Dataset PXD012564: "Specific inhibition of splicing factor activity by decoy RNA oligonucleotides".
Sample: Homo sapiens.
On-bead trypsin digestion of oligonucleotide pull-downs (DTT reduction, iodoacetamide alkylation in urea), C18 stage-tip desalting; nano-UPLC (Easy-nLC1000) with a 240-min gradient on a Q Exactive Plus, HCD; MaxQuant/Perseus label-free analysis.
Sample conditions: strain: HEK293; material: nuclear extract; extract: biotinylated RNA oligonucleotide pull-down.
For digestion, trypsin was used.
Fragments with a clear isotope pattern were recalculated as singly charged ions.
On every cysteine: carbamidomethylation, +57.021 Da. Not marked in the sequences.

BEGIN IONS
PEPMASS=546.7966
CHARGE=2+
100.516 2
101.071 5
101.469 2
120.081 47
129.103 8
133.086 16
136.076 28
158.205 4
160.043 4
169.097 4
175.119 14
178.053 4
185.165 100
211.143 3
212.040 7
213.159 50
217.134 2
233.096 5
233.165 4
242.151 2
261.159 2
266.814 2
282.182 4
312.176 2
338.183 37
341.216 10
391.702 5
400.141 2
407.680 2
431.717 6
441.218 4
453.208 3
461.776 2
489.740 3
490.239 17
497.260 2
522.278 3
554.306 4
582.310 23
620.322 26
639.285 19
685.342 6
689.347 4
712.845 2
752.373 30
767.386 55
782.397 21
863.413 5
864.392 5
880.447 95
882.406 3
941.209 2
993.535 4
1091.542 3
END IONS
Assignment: VIQLWDYR
Estimated probability: 0.99
Not ruled out: -
Calculated monoisotopic mass: 1091.5764 Da
Precursor mass error: +2.1 ppm
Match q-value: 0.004
Protein: Coatomer subunit alpha (COPA, P53621)
Taxon: Homo sapiens
Specificity: one end was not made by the enzyme
Residues the ladder does not order: none
Annotated peaks:
y1	175.119
y2	338.183
y3	453.208
y4	639.285
y5	752.373
y7++	497.260
b2	213.159
b3	341.216
y6-NH3	863.413
y6-H2O++	431.717
a2	185.165
IQ internal	242.151
imm Q	101.071
imm Y	136.076